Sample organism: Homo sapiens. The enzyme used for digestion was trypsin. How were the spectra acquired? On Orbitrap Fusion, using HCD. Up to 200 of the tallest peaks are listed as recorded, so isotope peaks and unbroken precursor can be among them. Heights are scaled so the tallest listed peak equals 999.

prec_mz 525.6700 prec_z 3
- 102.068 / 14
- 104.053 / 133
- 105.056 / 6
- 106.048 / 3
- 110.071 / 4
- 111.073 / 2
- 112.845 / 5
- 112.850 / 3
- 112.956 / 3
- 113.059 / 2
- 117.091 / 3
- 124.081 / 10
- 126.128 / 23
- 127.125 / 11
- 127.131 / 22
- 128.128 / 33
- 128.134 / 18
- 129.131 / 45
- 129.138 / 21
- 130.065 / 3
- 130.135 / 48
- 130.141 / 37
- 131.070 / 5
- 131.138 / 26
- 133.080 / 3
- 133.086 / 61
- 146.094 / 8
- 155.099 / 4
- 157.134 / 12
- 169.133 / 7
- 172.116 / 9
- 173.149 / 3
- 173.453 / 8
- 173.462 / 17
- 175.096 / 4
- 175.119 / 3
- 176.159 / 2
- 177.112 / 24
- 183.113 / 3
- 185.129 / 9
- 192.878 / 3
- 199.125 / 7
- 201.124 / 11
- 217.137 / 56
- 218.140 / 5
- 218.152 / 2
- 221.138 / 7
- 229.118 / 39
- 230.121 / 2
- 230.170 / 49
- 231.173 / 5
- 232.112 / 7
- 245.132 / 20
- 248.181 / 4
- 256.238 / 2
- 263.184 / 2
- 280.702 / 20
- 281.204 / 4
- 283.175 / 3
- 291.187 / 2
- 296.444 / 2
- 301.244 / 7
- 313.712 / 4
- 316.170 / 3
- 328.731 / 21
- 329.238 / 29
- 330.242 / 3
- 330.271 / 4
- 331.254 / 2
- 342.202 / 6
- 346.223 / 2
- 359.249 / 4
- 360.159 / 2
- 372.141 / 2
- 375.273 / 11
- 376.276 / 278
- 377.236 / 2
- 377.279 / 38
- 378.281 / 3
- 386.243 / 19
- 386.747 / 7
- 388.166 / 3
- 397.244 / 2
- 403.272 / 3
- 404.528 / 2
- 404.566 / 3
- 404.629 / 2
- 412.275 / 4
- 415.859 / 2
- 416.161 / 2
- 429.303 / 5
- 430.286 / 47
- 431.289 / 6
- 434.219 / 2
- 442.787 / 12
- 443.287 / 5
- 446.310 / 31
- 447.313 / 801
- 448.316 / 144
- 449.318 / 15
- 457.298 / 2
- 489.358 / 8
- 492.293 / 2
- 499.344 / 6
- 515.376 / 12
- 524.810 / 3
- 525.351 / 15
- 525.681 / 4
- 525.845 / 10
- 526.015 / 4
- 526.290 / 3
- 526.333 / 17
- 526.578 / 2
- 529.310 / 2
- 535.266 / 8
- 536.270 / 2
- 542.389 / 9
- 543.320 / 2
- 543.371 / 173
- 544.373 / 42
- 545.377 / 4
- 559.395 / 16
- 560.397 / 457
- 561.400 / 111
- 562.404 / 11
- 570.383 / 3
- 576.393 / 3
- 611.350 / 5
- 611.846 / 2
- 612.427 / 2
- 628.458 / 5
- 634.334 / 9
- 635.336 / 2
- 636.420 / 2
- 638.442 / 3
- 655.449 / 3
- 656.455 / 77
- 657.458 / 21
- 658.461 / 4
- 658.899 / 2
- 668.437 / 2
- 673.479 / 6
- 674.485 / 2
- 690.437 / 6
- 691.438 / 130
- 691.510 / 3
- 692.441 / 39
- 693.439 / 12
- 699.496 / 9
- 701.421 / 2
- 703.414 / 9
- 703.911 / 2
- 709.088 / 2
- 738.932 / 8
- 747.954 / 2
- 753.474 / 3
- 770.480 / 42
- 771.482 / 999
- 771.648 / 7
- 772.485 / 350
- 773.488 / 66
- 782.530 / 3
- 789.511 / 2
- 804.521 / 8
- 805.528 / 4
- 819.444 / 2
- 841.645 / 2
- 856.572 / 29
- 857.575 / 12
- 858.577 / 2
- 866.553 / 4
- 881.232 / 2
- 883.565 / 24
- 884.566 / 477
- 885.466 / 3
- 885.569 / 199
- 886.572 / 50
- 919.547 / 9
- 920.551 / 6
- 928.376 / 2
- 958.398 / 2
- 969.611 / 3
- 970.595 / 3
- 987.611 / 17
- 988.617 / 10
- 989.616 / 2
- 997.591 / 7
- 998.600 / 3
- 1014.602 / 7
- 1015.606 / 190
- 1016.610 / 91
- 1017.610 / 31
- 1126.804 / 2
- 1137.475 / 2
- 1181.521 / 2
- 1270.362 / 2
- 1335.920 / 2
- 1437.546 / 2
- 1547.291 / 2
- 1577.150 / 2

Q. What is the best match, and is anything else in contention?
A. (+229.16)-VTLLDLMIAK(+229.16) - 99%

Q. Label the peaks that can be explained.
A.
104.05	imm. M
105.06	imm. M M+1
126.13	tag reporter
127.13	tag reporter
127.13	tag reporter
128.13	tag reporter
128.13	tag reporter
129.13	tag reporter
129.14	tag reporter
130.14	tag reporter
130.14	tag reporter
131.14	tag reporter
157.13	int. IA-CO
185.13	int. IA
201.12	int. LD-CO
217.14	int. LM-CO
218.14	int. LM-CO M+1
229.12	int. LD
230.12	int. LD M+1
230.17	intact tag
231.17	intact tag M+1
245.13	int. LM
280.70	y3++
281.20	y3++ M+1
301.24	a1+
316.17	int. MIA
329.24	b1+
330.24	b1+ M+1
342.20	int. LLD
346.22	y4++
359.25	y1-NH3+
360.16	int. DLM
376.28	y1+
377.28	y1+ M+1
378.28	y1+ M+2
412.28	b2-H2O+
429.30	y2-H2O+
430.29	b2+
431.29	b2+ M+1
447.31	y2+
448.32	y2+ M+1
449.32	y2+ M+2
515.38	a3+
542.39	y3-H2O+
543.37	b3+
544.37	b3+ M+1
545.38	b3+ M+2
560.40	y3+
561.40	y3+ M+1
562.40	y3+ M+2
628.46	a4+
638.44	b4-H2O+
656.46	b4+
657.46	b4+ M+1
658.46	b4+ M+2
691.44	y4+
692.44	y4+ M+1
693.44	y4+ M+2
753.47	b5-H2O+
771.48	b5+
772.49	b5+ M+1
773.49	b5+ M+2
804.52	y5+
805.53	y5+ M+1
856.57	a6+
857.58	a6+ M+1
858.58	a6+ M+2
866.55	b6-H2O+
884.57	b6+
885.57	b6+ M+1
886.57	b6+ M+2
919.55	y6+
920.55	y6+ M+1
987.61	a7+
988.62	a7+ M+1
989.62	a7+ M+2
997.59	b7-H2O+
998.60	b7-H2O+ M+1
1015.61	b7+
1016.61	b7+ M+1
1017.61	b7+ M+2